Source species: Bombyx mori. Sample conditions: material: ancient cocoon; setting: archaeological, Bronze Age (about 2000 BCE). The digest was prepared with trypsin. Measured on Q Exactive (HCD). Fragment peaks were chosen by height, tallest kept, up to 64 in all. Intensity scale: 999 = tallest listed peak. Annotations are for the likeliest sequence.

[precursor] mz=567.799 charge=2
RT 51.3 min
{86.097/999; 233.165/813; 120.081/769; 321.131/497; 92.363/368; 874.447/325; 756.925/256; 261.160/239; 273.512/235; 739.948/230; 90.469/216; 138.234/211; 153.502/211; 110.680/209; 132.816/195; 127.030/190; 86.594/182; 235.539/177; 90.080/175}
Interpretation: no peptide assigned